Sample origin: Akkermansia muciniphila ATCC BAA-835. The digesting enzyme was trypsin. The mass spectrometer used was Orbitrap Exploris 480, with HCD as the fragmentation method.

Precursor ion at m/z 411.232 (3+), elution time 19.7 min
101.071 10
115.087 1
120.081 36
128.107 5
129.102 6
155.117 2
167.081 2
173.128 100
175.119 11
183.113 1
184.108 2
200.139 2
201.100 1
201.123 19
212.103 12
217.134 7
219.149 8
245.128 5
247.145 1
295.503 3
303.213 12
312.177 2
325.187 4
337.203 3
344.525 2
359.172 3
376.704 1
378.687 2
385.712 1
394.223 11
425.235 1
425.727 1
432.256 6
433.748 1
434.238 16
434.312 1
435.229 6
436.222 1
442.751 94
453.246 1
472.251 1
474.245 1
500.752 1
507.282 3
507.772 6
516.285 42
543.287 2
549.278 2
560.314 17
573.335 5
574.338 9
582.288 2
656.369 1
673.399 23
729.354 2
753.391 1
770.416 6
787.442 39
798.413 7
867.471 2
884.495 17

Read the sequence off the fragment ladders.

Neutral mass 1230.674 Da (precursor m/z 411.232, 3+).

Take water plus a proton (19.018) as the start and read the y series from the C-terminus:
y1 175.119: +156.101 = R
y2 303.213: +128.094 = K
y3 432.256: +129.043 = E
y4 560.314: +128.058 = Q
y5 673.399: +113.085 = L/I
y6 787.442: +114.043 = N
y7 884.495: +97.053 = P
Remainder from the last y ion to MH+: 347.19 = a gap, left open

Reading, N- to C-terminus: {347.19}PNLQEKR (unresolved stretches are given as masses). Leu and Ile weigh the same, so both are written L.

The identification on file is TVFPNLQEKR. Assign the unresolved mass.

- TVF: calculated 347.185, observed 347.19
Calculated mass 1230.672 Da; observed 1230.674 Da.

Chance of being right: 0.99
Annotated peaks: y1 = 175.119 | y2 = 303.213 | y3 = 432.256 | y4 = 560.314 | y5 = 673.399 | y5²⁺ = 337.203 | y6 = 787.442 | y6²⁺ = 394.223 | y7 = 884.495 | y7²⁺ = 442.751 | y7³⁺ = 295.503 | y8²⁺ = 516.285 | y8³⁺ = 344.525 | b2 = 201.123 | y4-NH3 = 543.287 | y5-NH3 = 656.369 | y6-NH3 = 770.416 | y6-NH3²⁺ = 385.712 | y7-NH3 = 867.471 | y7-H2O²⁺ = 433.748 | y7-NH3²⁺ = 434.238 | y8-H2O²⁺ = 507.282 | y8-NH3²⁺ = 507.772 | b2-H2O = 183.113 | a2 = 173.128 | int PN-CO = 184.108 | int PN = 212.103 | int FP-CO = 217.134 | int VF-CO = 219.149 | int FP = 245.128 | int VF = 247.145 | int PNL = 325.187 | int FPN = 359.172 | int PNLQ = 453.246 | int FPNL = 472.251 | int PNLQE = 582.288 | imm(Q) = 101.071 | imm(F) = 120.081